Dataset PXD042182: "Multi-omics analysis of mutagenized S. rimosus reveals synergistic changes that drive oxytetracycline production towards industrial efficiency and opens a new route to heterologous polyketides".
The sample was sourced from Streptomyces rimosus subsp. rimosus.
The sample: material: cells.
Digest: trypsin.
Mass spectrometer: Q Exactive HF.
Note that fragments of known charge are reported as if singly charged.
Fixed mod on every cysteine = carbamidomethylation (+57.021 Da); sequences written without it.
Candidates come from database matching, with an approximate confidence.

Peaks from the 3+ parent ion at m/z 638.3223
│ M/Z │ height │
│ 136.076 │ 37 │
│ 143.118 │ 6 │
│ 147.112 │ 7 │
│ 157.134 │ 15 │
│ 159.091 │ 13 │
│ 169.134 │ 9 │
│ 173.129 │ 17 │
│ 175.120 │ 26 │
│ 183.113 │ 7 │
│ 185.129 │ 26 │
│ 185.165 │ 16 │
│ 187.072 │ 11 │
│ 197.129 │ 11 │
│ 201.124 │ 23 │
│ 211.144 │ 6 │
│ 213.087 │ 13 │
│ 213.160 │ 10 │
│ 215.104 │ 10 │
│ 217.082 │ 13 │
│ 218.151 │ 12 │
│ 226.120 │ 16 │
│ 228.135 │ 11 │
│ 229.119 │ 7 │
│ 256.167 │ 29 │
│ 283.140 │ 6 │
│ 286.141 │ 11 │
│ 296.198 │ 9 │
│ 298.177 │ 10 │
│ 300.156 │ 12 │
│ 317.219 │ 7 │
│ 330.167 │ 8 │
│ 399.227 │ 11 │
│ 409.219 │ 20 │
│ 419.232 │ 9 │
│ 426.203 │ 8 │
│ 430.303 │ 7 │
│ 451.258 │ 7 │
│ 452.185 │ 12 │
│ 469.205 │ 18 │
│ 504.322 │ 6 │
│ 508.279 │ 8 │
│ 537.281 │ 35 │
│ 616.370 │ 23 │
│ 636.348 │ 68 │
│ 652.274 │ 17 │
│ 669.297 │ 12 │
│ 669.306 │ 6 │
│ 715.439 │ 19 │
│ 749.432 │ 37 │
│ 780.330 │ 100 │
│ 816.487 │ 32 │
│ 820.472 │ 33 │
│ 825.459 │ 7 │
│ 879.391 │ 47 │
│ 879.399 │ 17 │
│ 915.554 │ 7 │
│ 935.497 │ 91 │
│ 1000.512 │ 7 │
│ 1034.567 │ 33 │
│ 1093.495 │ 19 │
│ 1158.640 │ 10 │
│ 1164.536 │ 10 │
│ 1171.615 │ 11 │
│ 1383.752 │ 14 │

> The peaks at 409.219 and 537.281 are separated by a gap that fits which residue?
Gap 128.062: glutamine (Q), residue mass 128.059.

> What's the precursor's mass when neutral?
That works out to 1911.945 Da: (m/z − 1.00728) × 3.

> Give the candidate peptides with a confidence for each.
AAGHDAEQVVDALVQFSR - near certain, 99%

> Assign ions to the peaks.
y1+ 175.120 | y3+ 409.219 | y4+ 537.281 | y5+ 636.348 | y6+ 749.432 | y7+ 820.472 | y8+ 935.497 | y9+ 1034.567 | b7+ 652.274 | b8+ 780.330 | b9+ 879.399 | b11+ 1093.495 | b12+ 1164.536 | int. AL-CO 157.134 | int. AL 185.129 | int. LV-CO 185.165 | int. DA 187.072 | int. LV 213.160 | int. VD 215.104 | int. QV 228.135 | int. VDA 286.141 | int. DAL 300.156 | int. VDAL 399.227